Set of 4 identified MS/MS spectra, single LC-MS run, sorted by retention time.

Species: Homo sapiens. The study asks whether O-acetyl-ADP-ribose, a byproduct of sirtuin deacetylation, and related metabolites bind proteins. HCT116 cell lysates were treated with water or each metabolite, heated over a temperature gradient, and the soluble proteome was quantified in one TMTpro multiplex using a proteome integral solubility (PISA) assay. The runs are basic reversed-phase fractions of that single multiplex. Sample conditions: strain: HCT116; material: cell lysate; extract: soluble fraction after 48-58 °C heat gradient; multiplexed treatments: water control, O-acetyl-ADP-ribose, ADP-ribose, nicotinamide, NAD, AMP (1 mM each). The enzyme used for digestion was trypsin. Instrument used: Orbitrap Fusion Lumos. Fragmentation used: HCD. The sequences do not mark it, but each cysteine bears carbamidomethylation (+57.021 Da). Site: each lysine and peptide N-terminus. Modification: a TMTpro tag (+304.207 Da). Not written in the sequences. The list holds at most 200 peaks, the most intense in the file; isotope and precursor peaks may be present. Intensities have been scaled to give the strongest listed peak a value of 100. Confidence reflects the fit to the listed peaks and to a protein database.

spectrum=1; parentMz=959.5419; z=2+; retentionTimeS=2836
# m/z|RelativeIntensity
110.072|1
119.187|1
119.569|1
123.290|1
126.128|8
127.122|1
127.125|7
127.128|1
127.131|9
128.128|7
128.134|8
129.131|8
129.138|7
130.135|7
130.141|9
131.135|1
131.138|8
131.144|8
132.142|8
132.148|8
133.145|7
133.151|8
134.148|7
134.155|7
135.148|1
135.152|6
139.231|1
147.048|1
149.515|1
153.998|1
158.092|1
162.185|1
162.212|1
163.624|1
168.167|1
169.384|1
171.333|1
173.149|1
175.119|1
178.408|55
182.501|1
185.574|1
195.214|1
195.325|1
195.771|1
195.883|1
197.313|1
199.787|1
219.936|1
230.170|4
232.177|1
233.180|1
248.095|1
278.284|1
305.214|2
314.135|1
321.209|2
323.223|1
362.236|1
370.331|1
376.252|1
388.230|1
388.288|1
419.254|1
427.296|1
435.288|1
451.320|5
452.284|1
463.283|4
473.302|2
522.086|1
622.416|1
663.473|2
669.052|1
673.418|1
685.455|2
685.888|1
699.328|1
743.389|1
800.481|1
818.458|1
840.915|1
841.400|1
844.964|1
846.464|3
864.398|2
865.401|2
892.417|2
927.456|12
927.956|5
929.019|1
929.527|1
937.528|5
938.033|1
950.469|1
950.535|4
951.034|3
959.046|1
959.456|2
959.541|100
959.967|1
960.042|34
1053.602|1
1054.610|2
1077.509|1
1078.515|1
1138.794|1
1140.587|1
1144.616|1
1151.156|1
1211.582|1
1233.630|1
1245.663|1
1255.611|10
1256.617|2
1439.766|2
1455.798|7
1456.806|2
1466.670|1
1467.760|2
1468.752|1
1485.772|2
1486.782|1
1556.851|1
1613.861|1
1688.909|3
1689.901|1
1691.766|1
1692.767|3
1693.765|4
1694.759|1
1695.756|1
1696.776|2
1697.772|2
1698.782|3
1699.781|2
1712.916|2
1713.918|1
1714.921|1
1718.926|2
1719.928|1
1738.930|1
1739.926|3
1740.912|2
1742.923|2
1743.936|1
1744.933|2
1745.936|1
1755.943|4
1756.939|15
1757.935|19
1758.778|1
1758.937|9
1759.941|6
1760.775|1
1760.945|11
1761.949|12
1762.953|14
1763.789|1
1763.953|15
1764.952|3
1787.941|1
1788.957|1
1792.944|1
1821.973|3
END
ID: GTPLTNTEDVLK and a sodium ion in place of a proton (+21.982 Da), position not fixed by the fragments - strong
Species: Homo sapiens
Peaks accounted for:
y1 +K 451.320
y3 +VL 663.473
y4 +D[+21.9819] 800.481
y7 +NTE 1144.616
y8 +T 1245.663
y10 +PL 1455.798
y11 +T 1556.851
b1 +G 362.236
b2 +T 463.283
b4 +PL 673.418
b9 1255.611
b11 +VL 1467.760
a2 435.288
a11 1439.766
precursor-H2O++ 950.535
precursor++ 959.541
whole tag 305.214
reporter 126.128
reporter 127.122
reporter 127.125
reporter 127.128
reporter 127.131
reporter 128.128
reporter 128.134
reporter 129.131
reporter 129.138
reporter 130.135
reporter 130.141
reporter 131.135
reporter 131.138
reporter 131.144
reporter 132.142
reporter 132.148
reporter 133.145
reporter 133.151
reporter 134.148
reporter 134.155
reporter 135.148
reporter 135.152
precursor-H2O++ 13C 951.034
precursor++ 13C 960.042
b9 13C 1256.617
y10 13C 1456.806
b11 13C 1468.752

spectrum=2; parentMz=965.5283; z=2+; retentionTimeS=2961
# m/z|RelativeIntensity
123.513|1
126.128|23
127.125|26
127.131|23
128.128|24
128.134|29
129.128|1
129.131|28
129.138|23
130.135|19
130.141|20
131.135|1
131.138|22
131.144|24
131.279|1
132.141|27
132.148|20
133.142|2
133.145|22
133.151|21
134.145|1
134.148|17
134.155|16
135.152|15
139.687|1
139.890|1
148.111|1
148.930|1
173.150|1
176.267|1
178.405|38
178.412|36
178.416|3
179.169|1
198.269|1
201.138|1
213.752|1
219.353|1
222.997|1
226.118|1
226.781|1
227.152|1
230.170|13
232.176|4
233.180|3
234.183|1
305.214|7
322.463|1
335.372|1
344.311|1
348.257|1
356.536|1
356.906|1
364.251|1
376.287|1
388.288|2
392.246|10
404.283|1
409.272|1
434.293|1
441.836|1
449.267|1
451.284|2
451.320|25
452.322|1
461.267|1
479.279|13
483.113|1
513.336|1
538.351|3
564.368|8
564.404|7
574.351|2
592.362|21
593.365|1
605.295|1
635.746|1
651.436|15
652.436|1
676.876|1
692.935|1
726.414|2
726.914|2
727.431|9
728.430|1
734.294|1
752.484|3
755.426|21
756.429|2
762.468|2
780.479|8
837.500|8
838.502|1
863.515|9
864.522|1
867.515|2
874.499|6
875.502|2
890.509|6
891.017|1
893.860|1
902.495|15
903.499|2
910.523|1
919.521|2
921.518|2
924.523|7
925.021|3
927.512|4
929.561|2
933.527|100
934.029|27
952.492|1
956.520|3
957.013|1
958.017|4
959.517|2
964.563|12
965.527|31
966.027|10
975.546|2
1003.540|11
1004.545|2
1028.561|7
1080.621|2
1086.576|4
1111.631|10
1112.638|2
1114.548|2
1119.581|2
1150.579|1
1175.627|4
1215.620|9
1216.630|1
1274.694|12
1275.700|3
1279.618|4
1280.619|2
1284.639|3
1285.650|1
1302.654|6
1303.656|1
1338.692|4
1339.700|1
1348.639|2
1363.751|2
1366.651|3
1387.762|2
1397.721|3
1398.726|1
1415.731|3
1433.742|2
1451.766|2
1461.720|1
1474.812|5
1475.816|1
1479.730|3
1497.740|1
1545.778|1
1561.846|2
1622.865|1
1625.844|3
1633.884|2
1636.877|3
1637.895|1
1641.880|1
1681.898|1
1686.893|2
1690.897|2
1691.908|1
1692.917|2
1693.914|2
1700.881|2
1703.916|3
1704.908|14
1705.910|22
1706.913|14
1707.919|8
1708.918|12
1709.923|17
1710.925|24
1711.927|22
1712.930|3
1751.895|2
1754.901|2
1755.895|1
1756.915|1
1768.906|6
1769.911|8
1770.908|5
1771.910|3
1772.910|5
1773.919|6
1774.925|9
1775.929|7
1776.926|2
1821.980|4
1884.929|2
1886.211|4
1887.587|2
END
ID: SSIYFTM[+15.9949]ESLK - very strong
Elemental formula: C75[13C]14H142N14[15N]4O26S | Share of listed intensity explained: 67% | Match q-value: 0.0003 | Species: Homo sapiens
Peaks accounted for:
y1 +K 451.320
y2 +L 564.404
y3 +S 651.436
y4 +E 780.479
y5 +M[+15.9949] 927.512
y6 +T 1028.561
y7 +F 1175.627
y8 +Y 1338.692
y9 +I 1451.766
b1 +S 392.246
b2 +S 479.279
b3 +I 592.362
b4 +Y 755.426
b5 +F 902.495
b6 +T 1003.540
b7 +M[+15.9949] 1150.579
b8 +E 1279.618
b9 +S 1366.651
b10 +L 1479.730
y1-NH3 434.293
y4-H2O 762.468
y5-CH4SO 863.515
y6-CH4SO 964.563
y7-CH4SO 1111.631
y8-CH4SO 1274.694
y10-CH4SO 1474.812
b2-H2O 461.267
b3-H2O 574.351
b7-CH4SO 1086.576
b8-CH4SO 1215.620
b9-CH4SO 1302.654
b9-H2O 1348.639
b10-CH4SO 1415.731
b10-H2O 1461.720
a1 364.251
a2 451.284
a3 564.368
a4 727.431
a5 874.499
a6 975.546
precursor-CH4SO++ 933.527
precursor-H2O++ 956.520
precursor++ 965.527
whole tag 305.214
reporter 126.128
reporter 127.125
reporter 127.131
reporter 128.128
reporter 128.134
reporter 129.128
reporter 129.131
reporter 129.138
reporter 130.135
reporter 130.141
reporter 131.135
reporter 131.138
reporter 131.144
reporter 132.141
reporter 132.148
reporter 133.142
reporter 133.145
reporter 133.151
reporter 134.145
reporter 134.148
reporter 134.155
reporter 135.152
y1 13C 452.322
b3 13C 593.365
y3 13C 652.436
a4 13C 728.430
b4 13C 756.429
y5-CH4SO 13C 864.522
a5 13C 875.502
b5 13C 903.499
precursor-CH4SO++ 13C 934.029
precursor-H2O++ 13C 957.013
precursor++ 13C 966.027
b6 13C 1004.545
y7-CH4SO 13C 1112.638
b8-CH4SO 13C 1216.630
y8-CH4SO 13C 1275.700
b8 13C 1280.619
b9-CH4SO 13C 1303.656
y8 13C 1339.700
y10-CH4SO 13C 1475.816

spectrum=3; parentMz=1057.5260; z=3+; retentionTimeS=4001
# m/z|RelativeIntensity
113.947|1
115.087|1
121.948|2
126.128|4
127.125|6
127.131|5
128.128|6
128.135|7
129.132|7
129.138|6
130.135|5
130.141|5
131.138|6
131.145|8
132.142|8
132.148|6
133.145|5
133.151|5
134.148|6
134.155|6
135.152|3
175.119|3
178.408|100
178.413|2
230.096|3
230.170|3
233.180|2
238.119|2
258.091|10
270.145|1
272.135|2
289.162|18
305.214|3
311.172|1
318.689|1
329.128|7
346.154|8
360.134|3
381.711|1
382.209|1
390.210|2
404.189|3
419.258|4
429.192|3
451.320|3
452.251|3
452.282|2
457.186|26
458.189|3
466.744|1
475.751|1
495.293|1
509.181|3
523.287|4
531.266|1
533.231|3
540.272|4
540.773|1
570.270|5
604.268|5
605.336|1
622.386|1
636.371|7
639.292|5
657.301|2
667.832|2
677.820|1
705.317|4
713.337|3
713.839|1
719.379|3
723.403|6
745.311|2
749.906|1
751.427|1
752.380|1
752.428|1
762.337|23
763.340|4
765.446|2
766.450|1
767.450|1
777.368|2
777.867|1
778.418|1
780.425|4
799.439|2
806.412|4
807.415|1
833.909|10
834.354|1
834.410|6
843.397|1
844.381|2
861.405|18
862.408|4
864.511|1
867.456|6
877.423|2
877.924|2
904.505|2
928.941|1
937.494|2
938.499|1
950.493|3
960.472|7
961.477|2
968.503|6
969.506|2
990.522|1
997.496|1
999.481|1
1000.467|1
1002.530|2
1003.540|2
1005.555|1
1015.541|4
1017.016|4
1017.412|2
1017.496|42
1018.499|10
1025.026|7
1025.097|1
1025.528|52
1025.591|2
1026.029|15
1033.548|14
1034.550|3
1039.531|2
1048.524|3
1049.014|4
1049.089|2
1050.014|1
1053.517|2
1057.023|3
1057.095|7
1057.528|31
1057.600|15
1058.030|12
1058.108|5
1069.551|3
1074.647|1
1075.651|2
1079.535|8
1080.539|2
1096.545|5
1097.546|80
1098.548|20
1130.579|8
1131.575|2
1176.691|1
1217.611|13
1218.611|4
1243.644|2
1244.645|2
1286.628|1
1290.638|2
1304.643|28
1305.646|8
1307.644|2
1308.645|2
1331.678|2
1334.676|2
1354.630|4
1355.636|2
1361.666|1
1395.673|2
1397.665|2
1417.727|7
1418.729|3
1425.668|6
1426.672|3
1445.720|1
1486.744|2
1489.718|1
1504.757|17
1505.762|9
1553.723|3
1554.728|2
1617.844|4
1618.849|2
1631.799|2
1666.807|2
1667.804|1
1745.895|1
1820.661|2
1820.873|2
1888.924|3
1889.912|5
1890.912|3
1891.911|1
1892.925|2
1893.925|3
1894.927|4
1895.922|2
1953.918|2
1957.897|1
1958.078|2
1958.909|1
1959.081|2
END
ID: M[+15.9949]ALSGSTEPCAQLSISSIGVVGTAEDNR - very strong
Elemental formula: C124[13C]7H221N35[15N]2O49S2 | Share of listed intensity explained: 60% | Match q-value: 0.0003
Peaks accounted for:
y1 +R 175.119
y2 +N 289.162
y3 +D 404.189
y4 +E 533.231
y5 +A 604.268
y6 +T 705.317
y7 +G 762.337
y8 +V 861.405
y9 +V 960.472
y10 +G 1017.496
y11 +I 1130.579
y12 +S 1217.611
y13 +S 1304.643
y14 +I 1417.727
y15 +S 1504.757
y16 +L 1617.844
y17 +Q 1745.895
b1 +M[+15.9949] 452.251
b2 +A 523.287
b3 +L 636.371
b4 +S 723.403
b5 +G 780.425
b6 +S 867.456
b7 +T 968.503
b8 +E 1097.546
b10 +PC 1354.630
b11 +A 1425.668
b12 +Q 1553.723
b13 +L 1666.807
y2-NH3 272.135
y7-NH3 745.311
y8-H2O 843.397
y8-NH3 844.381
y10-H2O 999.481
y10-NH3 1000.467
y13-H2O 1286.628
y15-H2O 1486.744
b7-CH4SO 904.505
b7-H2O 950.493
b8-CH4SO 1033.548
b8-H2O 1079.535
b10-CH4SO 1290.638
b11-CH4SO 1361.666
b12-CH4SO 1489.718
a2 495.293
a5 752.428
a8 1069.551
a11 1397.665
precursor+++ 1057.528
int. PC-CO 230.096
int. PC 258.091
int. PCA 329.128
int. CAQ 360.134
int. PCAQ 457.186
int. PCAQL 570.270
int. PCAQLS 657.301
whole tag 305.214
reporter 126.128
reporter 127.125
reporter 127.131
reporter 128.128
reporter 128.135
reporter 129.132
reporter 129.138
reporter 130.135
reporter 130.141
reporter 131.138
reporter 131.145
reporter 132.142
reporter 132.148
reporter 133.145
reporter 133.151
reporter 134.148
reporter 134.155
reporter 135.152
int. PCAQ 13C 458.189
y7 13C 763.340
y8 13C 862.408
y9 13C 961.477
b7 13C 969.506
y10 13C 1018.499
b8-CH4SO 13C 1034.550
b8-H2O 13C 1080.539
b8 13C 1098.548
y11 13C 1131.575
y12 13C 1218.611
y13 13C 1305.646
b10 13C 1355.636
y14 13C 1418.729
b11 13C 1426.672
y15 13C 1505.762
b12 13C 1554.728
y16 13C 1618.849
b13 13C 1667.804

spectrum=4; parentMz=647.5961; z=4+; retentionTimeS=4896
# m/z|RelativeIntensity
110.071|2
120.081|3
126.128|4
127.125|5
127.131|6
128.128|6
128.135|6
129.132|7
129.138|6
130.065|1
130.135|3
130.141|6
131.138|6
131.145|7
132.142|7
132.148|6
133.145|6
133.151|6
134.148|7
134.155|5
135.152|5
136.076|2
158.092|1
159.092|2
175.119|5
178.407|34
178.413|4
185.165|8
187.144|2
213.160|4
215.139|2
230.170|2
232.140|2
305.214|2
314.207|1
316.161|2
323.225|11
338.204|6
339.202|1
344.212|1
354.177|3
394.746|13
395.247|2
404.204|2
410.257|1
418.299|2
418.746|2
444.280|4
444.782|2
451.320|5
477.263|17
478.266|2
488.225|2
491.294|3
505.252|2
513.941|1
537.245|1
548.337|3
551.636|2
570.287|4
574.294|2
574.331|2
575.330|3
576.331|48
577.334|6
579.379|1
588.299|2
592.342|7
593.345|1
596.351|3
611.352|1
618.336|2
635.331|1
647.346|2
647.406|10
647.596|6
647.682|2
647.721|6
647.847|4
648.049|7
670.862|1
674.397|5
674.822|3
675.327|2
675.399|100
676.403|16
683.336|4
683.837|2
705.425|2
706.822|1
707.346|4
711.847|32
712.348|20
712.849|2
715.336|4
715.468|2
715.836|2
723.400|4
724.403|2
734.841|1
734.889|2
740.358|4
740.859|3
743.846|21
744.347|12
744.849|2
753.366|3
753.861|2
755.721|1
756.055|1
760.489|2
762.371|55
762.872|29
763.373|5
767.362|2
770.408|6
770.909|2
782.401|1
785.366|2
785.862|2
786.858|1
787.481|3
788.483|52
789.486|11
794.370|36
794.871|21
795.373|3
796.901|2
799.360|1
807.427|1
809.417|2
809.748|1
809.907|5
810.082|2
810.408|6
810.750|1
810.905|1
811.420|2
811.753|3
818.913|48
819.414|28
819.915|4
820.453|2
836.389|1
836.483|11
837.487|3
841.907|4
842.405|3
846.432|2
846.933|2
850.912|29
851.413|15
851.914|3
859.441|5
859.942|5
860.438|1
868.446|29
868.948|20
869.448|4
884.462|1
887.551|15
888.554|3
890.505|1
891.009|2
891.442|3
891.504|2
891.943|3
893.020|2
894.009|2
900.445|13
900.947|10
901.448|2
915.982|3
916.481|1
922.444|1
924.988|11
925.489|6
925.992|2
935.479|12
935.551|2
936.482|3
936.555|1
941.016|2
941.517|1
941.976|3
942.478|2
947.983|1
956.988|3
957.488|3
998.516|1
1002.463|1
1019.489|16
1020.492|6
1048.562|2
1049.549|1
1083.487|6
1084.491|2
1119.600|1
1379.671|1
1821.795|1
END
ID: GDVVIVLTGW[+3.9949]RPGSGFTNTM[+15.9949]R - strong
Elemental formula: C107[13C]7H184N30[15N]2O34S | Share of listed intensity explained: 75% | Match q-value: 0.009 | Species: Homo sapiens
Peaks accounted for:
y1 +R 175.119
y4 +NTM[+15.9949] 537.245
y6 +FT 785.366
y10 1083.487
y12++ +W[+3.9949]R 715.336
y13++ +G 743.846
y14++ +T 794.370
y15++ +L 850.912
y16++ +V 900.445
y17++ +I 956.988
b2 +GD 477.263
b3 +V 576.331
b4 +V 675.399
b5 +I 788.483
b6 +V 887.551
y1-NH3 158.092
y5-CH4SO 574.294
y9-CH4SO 922.444
y10-CH4SO 1019.489
y12-CH4SO++ 683.336
y12-NH3++ 706.822
y13-CH4SO++ 711.847
y13-H2O++ 734.841
y14-CH4SO++ 762.371
y15-CH4SO++ 818.913
y15-H2O++ 841.907
y16-CH4SO++ 868.446
y16-H2O++ 891.442
y17-CH4SO++ 924.988
y17-H2O++ 947.983
a3 548.337
a4 647.406
a5 760.489
precursor++++ 647.596
int. VI-CO 185.165
int. LT-CO 187.144
int. VI 213.160
int. LT 215.139
int. VLT 314.207
int. GW[+3.9949]R 404.204
int. TGW[+3.9949]R 505.252
imm(F) 120.081
imm(W) 159.092
whole tag 305.214
reporter 126.128
reporter 127.125
reporter 127.131
reporter 128.128
reporter 128.135
reporter 129.132
reporter 129.138
reporter 130.135
reporter 130.141
reporter 131.138
reporter 131.145
reporter 132.142
reporter 132.148
reporter 133.145
reporter 133.151
reporter 134.148
reporter 134.155
reporter 135.152
b2 13C 478.266
b3 13C 577.334
precursor++++ 13C 647.847
b4 13C 676.403
y12-CH4SO++ 13C 683.837
y13-CH4SO++ 13C 712.348
y13-CH4SO++ 13C2 712.849
y12++ 13C 715.836
y13++ 13C 744.347
y13++ 13C2 744.849
y14-CH4SO++ 13C 762.872
y14-CH4SO++ 13C2 763.373
b5 13C 789.486
y14++ 13C 794.871
y14++ 13C2 795.373
y15-CH4SO++ 13C 819.414
y15-CH4SO++ 13C2 819.915
y15-H2O++ 13C 842.405
y15++ 13C 851.413
y15++ 13C2 851.914
y16-CH4SO++ 13C 868.948
y16-CH4SO++ 13C2 869.448
b6 13C 888.554
y16-H2O++ 13C 891.943
y16++ 13C 900.947
y16++ 13C2 901.448
y17-CH4SO++ 13C 925.489
y17-CH4SO++ 13C2 925.992
y17++ 13C 957.488
y10-CH4SO 13C 1020.492
y10 13C 1084.491